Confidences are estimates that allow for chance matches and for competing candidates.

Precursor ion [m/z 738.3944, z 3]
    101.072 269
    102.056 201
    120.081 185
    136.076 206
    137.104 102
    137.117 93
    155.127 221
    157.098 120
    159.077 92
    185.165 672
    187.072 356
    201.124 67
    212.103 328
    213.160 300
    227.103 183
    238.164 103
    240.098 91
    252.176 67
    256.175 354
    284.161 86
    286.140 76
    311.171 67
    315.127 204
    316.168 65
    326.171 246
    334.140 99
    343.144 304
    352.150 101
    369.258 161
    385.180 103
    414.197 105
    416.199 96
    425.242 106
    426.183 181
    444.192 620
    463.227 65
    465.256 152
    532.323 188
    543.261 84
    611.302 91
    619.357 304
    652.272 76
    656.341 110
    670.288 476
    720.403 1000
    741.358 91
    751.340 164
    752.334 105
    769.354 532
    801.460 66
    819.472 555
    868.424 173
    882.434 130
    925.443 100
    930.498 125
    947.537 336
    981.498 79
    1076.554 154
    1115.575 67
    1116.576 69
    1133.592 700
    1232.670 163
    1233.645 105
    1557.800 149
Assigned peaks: 155.127 y1 +K(+8.01), 256.175 y2 +T, 369.258 y3 +L, 532.323 y4 +Y, 619.357 y5 +S, 720.403 y6 +T, 819.472 y7 +V, 947.537 y8 +Q, 1076.554 y9 +E, 1133.592 y10 +G, 1232.670 y11 +V, 1557.800 y14 +PEV, 213.160 b2 +LV, 656.341 b6, 882.434 b8 +PE, 981.498 b9 +V, 137.117 y1-H2O, 238.164 y2-H2O, 801.460 y7-H2O, 930.498 y8-NH3, 465.256 y8-H2O^2, 1115.575 y10-H2O, 1116.576 y10-NH3, 185.165 a2, 157.098 int(VG), 159.077 int(GE-CO), 187.072 int(GE), 201.124 int(VT), 212.103 int(PN), 227.103 int(PE), 286.140 int(VGE), 311.171 int(VPN), 326.171 int(PEV), 334.140 int(TSY-H2O), 343.144 int(PNM), 352.150 int(TSY), 414.197 int(VGEQ), 425.242 int(PEVV), 444.192 int(PNMT), 611.302 int(PEVVGE), 670.288 int(PNMTPE), 101.072 imm(Q), 102.056 imm(E), 136.076 imm(Y)
Best candidate: LVPNMTPEVVGEQVTSYLTK(+8.01) - 99%
Modified residues: a heavy SILAC label on K20 | Molecular formula: C92[13C]6H161N21[15N]2O32S | Intensity explained: 79% | Backbone bonds with an ion: 14 of 19 | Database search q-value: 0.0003 | Protein match: Cytosolic non-specific dipeptidase (CNDP2, Q96KP4) | Species: Homo sapiens | Neutral mass: 2212.161 Da | Order not shown by the fragments: L1-V2, P3-T6, P7-E8

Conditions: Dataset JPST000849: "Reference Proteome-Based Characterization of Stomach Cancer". Organism(s): Homo sapiens. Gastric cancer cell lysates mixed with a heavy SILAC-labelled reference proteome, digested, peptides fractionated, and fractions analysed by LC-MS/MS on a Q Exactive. Sample conditions: strain: SNU-1; material: cells; health: stomach cancer; fraction: fraction 7. The protease used was trypsin. Mass spectrometer Q Exactive, fragmentation HCD.